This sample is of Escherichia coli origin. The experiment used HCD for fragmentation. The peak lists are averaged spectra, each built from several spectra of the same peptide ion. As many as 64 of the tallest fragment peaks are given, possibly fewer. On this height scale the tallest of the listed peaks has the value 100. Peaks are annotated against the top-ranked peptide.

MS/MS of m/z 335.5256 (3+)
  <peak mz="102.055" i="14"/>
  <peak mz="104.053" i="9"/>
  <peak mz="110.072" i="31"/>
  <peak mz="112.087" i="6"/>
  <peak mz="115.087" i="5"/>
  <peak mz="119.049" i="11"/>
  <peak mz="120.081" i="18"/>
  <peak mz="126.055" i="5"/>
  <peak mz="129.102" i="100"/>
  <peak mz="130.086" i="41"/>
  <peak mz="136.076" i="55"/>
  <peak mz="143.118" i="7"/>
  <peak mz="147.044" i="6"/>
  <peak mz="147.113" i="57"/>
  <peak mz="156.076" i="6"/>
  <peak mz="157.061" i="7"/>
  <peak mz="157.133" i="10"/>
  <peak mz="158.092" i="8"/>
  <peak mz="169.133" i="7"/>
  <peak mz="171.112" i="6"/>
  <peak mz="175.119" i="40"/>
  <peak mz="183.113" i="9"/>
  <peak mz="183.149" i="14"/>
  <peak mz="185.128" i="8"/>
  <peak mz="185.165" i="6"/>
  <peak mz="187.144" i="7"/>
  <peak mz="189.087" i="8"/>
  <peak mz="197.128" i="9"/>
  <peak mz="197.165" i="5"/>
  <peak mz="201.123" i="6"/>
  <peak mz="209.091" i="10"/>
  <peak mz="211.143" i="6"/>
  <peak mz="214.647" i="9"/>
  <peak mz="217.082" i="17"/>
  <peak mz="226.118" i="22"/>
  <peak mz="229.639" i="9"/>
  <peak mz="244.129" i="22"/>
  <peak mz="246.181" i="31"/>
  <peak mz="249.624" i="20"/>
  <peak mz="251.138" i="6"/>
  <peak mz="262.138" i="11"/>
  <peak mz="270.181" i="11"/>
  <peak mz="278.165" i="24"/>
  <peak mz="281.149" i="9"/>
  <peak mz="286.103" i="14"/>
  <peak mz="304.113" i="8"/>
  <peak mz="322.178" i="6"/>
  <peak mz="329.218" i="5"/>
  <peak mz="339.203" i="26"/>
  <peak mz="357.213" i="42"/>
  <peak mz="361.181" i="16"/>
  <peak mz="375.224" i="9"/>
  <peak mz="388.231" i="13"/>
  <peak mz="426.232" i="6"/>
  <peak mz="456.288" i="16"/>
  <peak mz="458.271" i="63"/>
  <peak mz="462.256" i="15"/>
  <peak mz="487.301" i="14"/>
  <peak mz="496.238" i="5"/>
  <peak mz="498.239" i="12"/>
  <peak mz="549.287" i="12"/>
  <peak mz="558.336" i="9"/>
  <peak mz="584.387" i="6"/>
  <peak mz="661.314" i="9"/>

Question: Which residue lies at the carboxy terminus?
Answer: K, that is, lysine.

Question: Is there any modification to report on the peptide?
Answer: The answer is no.

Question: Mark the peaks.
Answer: y1 (147.113), y2 (246.181), y3 (375.224), y4 (462.256), y5 (549.287), b2 (244.129), b3 (357.213), y1-18 (129.102), y1-17 (130.086), b2-18 (226.118), b3-18 (339.203), a3 (329.218), internal SSE-18 (286.103), internal SSE (304.113), immonium E (102.055)

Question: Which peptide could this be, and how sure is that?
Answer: DKLVSSEVK
Estimated confidence: 99%

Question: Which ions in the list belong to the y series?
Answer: y1, y2, y3, y4 and y5.

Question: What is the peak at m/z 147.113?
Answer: The peak at m/z 147.113 belongs to y1, i.e. the last residue (K), charge 1+.